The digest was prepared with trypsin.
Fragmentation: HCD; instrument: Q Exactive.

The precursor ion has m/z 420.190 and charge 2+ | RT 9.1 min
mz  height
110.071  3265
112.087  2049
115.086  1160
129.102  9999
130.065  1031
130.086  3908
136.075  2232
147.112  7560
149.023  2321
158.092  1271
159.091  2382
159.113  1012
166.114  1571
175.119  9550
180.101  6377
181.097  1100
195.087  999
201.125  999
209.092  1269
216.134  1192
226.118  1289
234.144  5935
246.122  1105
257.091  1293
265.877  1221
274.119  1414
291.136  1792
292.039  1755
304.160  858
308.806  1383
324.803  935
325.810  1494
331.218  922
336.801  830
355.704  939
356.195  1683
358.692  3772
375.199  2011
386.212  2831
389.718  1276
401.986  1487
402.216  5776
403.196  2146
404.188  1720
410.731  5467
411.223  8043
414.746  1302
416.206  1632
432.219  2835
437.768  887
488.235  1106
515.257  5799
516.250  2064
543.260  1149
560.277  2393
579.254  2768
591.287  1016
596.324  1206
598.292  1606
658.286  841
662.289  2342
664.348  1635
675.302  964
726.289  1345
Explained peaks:
y1 +R: 175.119
y2 +E: 304.160
y3 +A: 375.199
y4 +G: 432.219
y5 +M(ox): 579.254
y6 +M(ox): 726.289
y1-NH3: 158.092
y5-CH4SO: 515.257
y6-CH4SO: 662.289
imm(R-NH3): 112.087
Leading candidate: IM(ox)M(ox)GAER
Certainty: 0.90
Monoisotopic mass: 838.3677 Da
Cleavages seen: 6 of 6
Residues the ladder does not order: none